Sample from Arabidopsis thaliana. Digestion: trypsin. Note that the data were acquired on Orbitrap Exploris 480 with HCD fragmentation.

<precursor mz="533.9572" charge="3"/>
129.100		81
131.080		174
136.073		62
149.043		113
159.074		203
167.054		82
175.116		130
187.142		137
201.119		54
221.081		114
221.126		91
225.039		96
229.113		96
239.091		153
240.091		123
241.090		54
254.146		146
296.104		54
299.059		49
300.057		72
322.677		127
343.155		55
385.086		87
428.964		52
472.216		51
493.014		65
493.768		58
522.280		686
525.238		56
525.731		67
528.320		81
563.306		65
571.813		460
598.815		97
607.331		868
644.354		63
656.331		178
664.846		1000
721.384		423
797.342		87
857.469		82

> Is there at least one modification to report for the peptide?
Nope.

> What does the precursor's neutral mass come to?
Neutral mass = 3 × (m/z − 1.00728) = 1598.850 Da.

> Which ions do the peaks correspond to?
175.116 y1 +R
644.354 y5
322.677 y5++
493.768 y8++ +VKD
522.280 y9++ +G
571.813 y10++ +V
607.331 y11++ +A
664.846 y12++ +D
721.384 y13++ +L
159.074 b2 +GT
563.306 y10-NH3++
598.815 y11-NH3++
656.331 y12-NH3++
254.146 b3-H2O
131.080 a2
201.119 LD-CO internal
229.113 LD internal
343.155 DAVG internal

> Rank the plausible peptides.
GTLDAVGVKDRQQGR (0.99)

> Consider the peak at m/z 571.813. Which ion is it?
Ion y10++ is the peak at m/z 571.813: the last 10 residues (VGVKDRQQGR), charge 2+.

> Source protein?
Small ribosomal subunit protein uS12cz/uS12cy (rps12-A, P62126), residues 100 to 114 (shared; other genes: 1).

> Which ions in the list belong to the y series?
y1, y5, y8, y9, y10, y11, y12 and y13.

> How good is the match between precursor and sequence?
From the calculated m/z, 533.9569, an error of +0.6 ppm follows.